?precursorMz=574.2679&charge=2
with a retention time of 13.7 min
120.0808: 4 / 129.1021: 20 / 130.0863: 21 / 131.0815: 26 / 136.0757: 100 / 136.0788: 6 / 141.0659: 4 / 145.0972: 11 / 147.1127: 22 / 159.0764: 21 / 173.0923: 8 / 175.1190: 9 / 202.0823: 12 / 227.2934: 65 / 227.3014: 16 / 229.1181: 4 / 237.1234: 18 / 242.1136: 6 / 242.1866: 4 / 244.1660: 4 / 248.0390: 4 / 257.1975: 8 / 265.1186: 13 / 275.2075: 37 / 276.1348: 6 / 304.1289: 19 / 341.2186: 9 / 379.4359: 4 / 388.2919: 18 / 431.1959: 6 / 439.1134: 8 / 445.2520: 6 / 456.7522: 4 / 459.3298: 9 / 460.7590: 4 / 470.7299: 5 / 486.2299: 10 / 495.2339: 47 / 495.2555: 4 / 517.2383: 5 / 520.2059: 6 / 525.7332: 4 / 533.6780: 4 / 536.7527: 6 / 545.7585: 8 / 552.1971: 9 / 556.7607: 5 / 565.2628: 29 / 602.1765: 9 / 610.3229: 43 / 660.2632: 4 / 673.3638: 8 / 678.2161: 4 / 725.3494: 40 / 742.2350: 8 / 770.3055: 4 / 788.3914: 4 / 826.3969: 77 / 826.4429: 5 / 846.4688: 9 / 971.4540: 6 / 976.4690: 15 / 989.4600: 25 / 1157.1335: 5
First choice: GTYTDC(+47.98)AIKK [0.90]
PTMs: trioxidation on C6; Elemental formula: C47H78N12O19S; Matched intensity: 69%; Backbone bonds with an ion: 9 of 9; Protein: Collagen alpha-1(VI) chain (COL6A1, P12109); Residues: 126-135; Order taken from the database: none
Fragment matches:
  129.1021 y1-H2O
  130.0863 y1-NH3
  131.0815 a2
  136.0757 immonium Y
  141.0659 b2-H2O
  147.1127 y1
  159.0764 b2
  237.1234 internal-TY-CO
  242.1866 internal-IK
  257.1975 y2-H2O
  265.1186 internal-TY
  275.2075 y2
  304.1289 b3-H2O
  388.2919 y3
  439.1134 internal-TDC(+47.98)A
  459.3298 y4
  486.2299 y8-H2O^2+
  495.2339 y8^2+
  520.2059 b5-H2O
  536.7527 y9-H2O^2+
  545.7585 y9^2+
  565.2628 parent-H2O^2+
  610.3229 y5
  725.3494 y6
  742.2350 b7-H2O
  826.3969 y7
  971.4540 y8-H2O
  989.4600 y8

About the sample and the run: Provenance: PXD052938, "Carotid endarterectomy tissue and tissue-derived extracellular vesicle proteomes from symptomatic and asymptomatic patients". Organism of origin: Homo sapiens. Digestion protease: trypsin. Tandem mass spectra were obtained on Orbitrap Exploris 480 by means of HCD fragmentation.